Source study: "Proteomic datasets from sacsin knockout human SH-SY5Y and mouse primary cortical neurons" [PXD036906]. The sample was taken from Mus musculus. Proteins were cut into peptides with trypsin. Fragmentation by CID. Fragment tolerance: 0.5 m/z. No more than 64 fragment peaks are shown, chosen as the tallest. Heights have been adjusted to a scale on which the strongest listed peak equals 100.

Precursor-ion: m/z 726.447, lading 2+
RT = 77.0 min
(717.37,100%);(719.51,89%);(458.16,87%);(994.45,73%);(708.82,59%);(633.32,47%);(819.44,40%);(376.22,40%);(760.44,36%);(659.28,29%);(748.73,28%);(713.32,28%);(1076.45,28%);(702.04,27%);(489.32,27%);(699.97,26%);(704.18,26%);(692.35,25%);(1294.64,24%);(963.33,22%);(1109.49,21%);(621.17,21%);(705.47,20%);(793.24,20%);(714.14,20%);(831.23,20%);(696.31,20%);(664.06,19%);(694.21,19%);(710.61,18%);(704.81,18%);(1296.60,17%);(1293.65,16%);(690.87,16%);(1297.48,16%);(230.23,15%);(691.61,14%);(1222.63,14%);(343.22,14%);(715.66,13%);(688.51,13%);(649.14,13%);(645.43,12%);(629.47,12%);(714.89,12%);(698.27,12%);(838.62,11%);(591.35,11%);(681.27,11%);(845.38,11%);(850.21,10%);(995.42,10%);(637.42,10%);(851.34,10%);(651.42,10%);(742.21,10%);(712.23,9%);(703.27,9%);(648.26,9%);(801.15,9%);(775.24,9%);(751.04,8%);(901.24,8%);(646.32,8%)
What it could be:
1. [TMT6plex]-LDYATGLLK[TMT6plex]	99%
Modified residues: a TMT 6/10/11-plex tag on the N-terminus and a TMT 6/10/11-plex tag on K9 | Chemical formula: C62[13C]8H116N12[15N]2O18 | Calculated monoisotopic mass: 1450.8801 Da | Intensity explained: 39% | Cleavages seen: 8 of 8 | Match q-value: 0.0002 | Protein match: Plexin-A3 (Plxna3, P70208) | Position in protein: 1377-1385 | Organism: Mus musculus | Precursor neutral mass: 1450.879 Da
Annotated peaks: b1 343.22, y1 376.22, b2 458.16, y2 489.32, b3 621.17, y4 659.28, b4 692.35, parent-H2O++ 717.37, y5 760.44, b5-H2O 775.24, b5 793.24, b6 850.21, b7 963.33, y7 994.45, y7 isotope 995.42, b8 1076.45, y8 1109.49